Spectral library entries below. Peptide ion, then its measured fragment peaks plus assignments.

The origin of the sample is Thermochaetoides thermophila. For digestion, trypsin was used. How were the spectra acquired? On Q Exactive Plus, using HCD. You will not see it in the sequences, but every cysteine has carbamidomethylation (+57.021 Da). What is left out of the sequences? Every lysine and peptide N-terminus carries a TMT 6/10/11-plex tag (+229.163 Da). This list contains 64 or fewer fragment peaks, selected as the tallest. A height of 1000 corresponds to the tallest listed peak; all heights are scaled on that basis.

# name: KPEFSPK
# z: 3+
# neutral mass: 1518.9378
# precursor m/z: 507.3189
peak_mz|rel. int.|annotation
110.071|100|
136.075|30|
173.149|40|
173.471|33|
175.119|35|
227.102|59|
230.170|445|intact tag
237.167|71|y2(2+)
247.196|26|
248.180|123|
280.219|328|
294.217|317|b1(2+)
316.202|36|
318.212|32|
319.208|37|
370.208|30|
376.275|175|y1
393.267|71|
407.264|251|b3(2+)
429.300|33|
430.301|82|
432.311|78|
433.310|82|
444.265|39|
466.801|85|
467.265|47|y6(2+)
473.327|551|y2
480.799|114|b4(2+)
486.627|34|
497.315|48|
501.315|80|precursor-18(3+)
510.316|95|
515.308|27|b5-18(2+)
524.314|210|b5(2+)
553.300|28|
559.432|58|a1
560.360|180|y3
581.847|61|
587.427|234|b1
617.866|34|
645.894|191|
666.903|29|
672.904|49|
673.401|60|
681.412|315|
681.912|911|
683.416|1000|
696.412|26|
696.915|27|
697.415|40|
707.428|213|y4
713.431|30|
813.524|31|b3
836.471|59|y5
856.432|31|
857.434|43|
890.492|26|
933.523|551|y6
960.590|41|b4
1019.626|25|a5
1047.621|66|b5
1205.688|66|
1209.710|51|
1211.703|63|
Match confidence: 99%

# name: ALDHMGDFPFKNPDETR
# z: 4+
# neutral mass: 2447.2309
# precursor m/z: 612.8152
peak_mz|rel. int.|annotation
104.053|100|Imm-M
110.071|536|Imm-H
120.081|110|Imm-F
136.075|76|
169.133|90|
173.470|125|
175.118|115|y1
197.128|114|
230.170|139|intact tag
248.180|127|
276.166|189|y2
280.165|42|
298.175|167|
304.095|47|internal MGD
319.694|149|
324.686|44|b4-18(2+)
333.691|519|b4(2+)
376.275|154|
399.211|68|b5(2+)
405.208|146|y3
414.290|49|b2
417.249|54|
427.722|69|b6(2+)
445.243|77|
476.231|53|b7-18(2+)
485.236|451|b7(2+)
528.316|42|
529.317|1000|b3
539.339|91|
544.774|89|
558.770|67|b8(2+)
562.779|80|
599.363|54|
603.310|104|
608.560|48|precursor-17(4+)
608.811|46|precursor-17(4+) 13C
617.288|107|y5
618.336|80|y8(2+)
640.980|45|
648.365|55|b4-18
652.422|44|
653.322|42|
658.346|38|y9-17(2+)
666.376|375|b4
666.858|607|y9(2+)
671.419|86|
681.327|40|
682.337|42|
731.327|55|y6
740.393|489|y10(2+)
742.457|146|
778.383|329|
779.386|604|
797.905|141|y11(2+)
825.916|52|
826.417|762|y12(2+)
838.417|114|
855.540|82|
891.936|327|y13(2+)
925.446|40|
926.454|131|
928.517|40|
969.464|63|b7
1027.500|146|
Match confidence: 99%

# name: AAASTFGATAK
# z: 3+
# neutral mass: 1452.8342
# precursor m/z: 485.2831
peak_mz|rel. int.|annotation
120.081|999|Imm-F
145.097|93|internal AT-28
155.081|35|internal AT-18
173.092|88|internal AT
205.097|74|internal FG
212.103|48|internal AAS-18
221.128|37|
230.113|38|internal AAS
230.170|200|intact tag
248.180|30|
265.678|35|y3-18(2+)
274.683|44|y3(2+)
284.176|30|
298.173|104|
301.196|39|y4-18(2+)
301.207|36|b1
307.178|78|
329.707|84|y5-18(2+)
357.710|92|
372.244|153|b2
375.272|32|
376.275|812|y1
380.712|93|
389.718|27|
400.218|32|
409.223|27|
415.286|27|a3
418.228|58|
443.281|255|b3
446.310|36|
447.312|876|y2
473.328|30|
498.286|39|
502.319|31|a4
512.302|225|b4-18
530.312|378|b4
530.349|31|y3-18
547.358|28|
548.360|659|y3
555.333|31|
558.344|38|
569.321|31|
587.332|104|
595.340|57|
601.389|80|y4-18
603.366|133|a5
612.345|29|
613.350|649|b5-18
619.397|149|y4
630.358|39|
631.360|1000|b5
647.402|38|
647.903|94|
648.881|32|
649.381|79|
650.885|74|
658.408|229|y5-18
676.418|366|y5
750.435|67|a6
760.418|46|b6-18
778.430|125|b6
805.478|40|y6-18
835.451|297|b7
906.487|62|b8
Match confidence: 99%

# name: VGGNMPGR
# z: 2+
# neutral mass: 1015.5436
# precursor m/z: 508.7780
peak_mz|rel. int.|annotation
104.053|62|Imm-M
110.071|126|
112.087|74|Imm-R-17
115.086|35|
116.070|31|
155.081|42|
158.092|100|y1-17
172.108|80|
173.463|97|
173.472|68|
175.119|390|y1
175.156|31|
176.159|32|
188.159|56|
215.113|58|y2-17
230.170|701|intact tag
248.180|186|
260.203|58|
269.160|40|
274.187|158|
301.243|173|a1
312.166|464|y3-17
329.192|167|y3
329.237|140|b1
345.195|54|
376.275|174|
386.259|69|b2
439.265|30|
443.280|49|b3
456.253|68|
457.258|77|
460.232|49|y4
471.311|30|
473.329|83|
476.232|60|
487.979|109|
491.301|58|
499.772|108|precursor-18(2+)
500.264|65|precursor-17(2+)
529.328|74|a4
545.312|69|
557.246|38|y5-17
557.324|559|b4
583.337|56|
631.296|47|y6
660.369|346|a5
673.444|38|
683.368|37|
683.870|45|
684.388|38|
688.316|401|y7
688.364|365|b5
716.411|46|
744.407|218|
787.386|222|
841.412|36|
842.435|123|b7
843.411|58|
858.420|191|
859.423|921|
860.423|1000|
863.455|48|
863.510|37|
889.417|29|
Match confidence: 99%

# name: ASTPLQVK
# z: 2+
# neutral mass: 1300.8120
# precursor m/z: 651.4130
peak_mz|rel. int.|annotation
110.071|107|
173.149|65|
173.465|227|
176.159|49|
230.170|928|intact tag
248.180|333|
273.212|138|a1
301.207|280|b1
339.202|68|internal PLQ
344.213|58|
360.243|57|a2
365.238|52|
376.275|633|y1
388.238|253|b2
393.232|100|
445.261|80|
461.291|176|a3
471.275|51|b3-18
473.329|64|
475.344|266|y2
489.286|602|b3
491.254|63|
491.753|86|
556.298|59|
560.285|110|
570.380|218|
591.367|71|
603.403|200|y3
611.855|144|
613.320|58|
617.310|51|
618.311|69|
629.400|264|
633.401|54|
642.411|243|precursor-18(2+)
643.401|59|
656.410|54|
691.389|63|
691.889|89|
699.423|181|b5
702.398|57|
703.400|87|
712.384|56|
730.394|121|
731.396|138|
740.487|49|
741.488|53|
747.458|98|
799.485|62|a6
813.538|926|y5
814.762|58|
815.093|66|
827.481|354|b6
910.520|135|
914.584|154|y6
926.549|229|b7
944.563|95|
1001.618|341|y7
1072.655|263|
1100.664|74|
1126.674|79|
1143.692|336|
1144.693|1000|
1147.710|652|
Match confidence: 99%

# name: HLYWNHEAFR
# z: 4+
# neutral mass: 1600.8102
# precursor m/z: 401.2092
peak_mz|rel. int.|annotation
102.055|46|Imm-E
110.071|847|Imm-H
112.087|40|Imm-R-17
116.070|51|
120.080|192|Imm-F
136.075|635|Imm-Y
158.092|108|y1-17
159.091|408|Imm-W
170.060|75|
170.120|528|
173.149|119|
173.466|46|
175.119|436|y1
184.118|167|b1(2+)
187.086|42|
190.097|52|
191.081|129|
191.118|63|
225.042|43|
230.170|543|intact tag
235.082|40|
239.095|45|
248.180|214|
249.159|51|
252.108|51|internal NH
267.108|39|internal HE
284.102|70|
288.202|58|
303.222|43|
305.160|114|y2-17
308.193|56|
315.258|44|
322.154|103|internal YW-28
322.187|127|y2
330.166|131|y5(2+)
339.233|302|a1
343.253|42|
350.148|43|internal YW
367.228|1000|b1
370.160|59|
376.275|96|
378.673|50|y6-17(2+)
387.187|49|y6(2+)
393.166|62|
393.223|462|y3
421.160|54|
452.317|49|a2
462.708|38|
463.202|68|
471.713|175|y7-17(2+)
472.253|62|b5(2+)
475.343|67|
480.312|411|b2
504.255|107|y4-18
522.266|474|y4
588.428|85|
643.376|280|b3
659.326|180|y5
756.342|97|y6-17
773.368|221|y6
814.439|42|
829.456|40|b4
943.505|51|b5
959.448|64|y7
Match confidence: 99%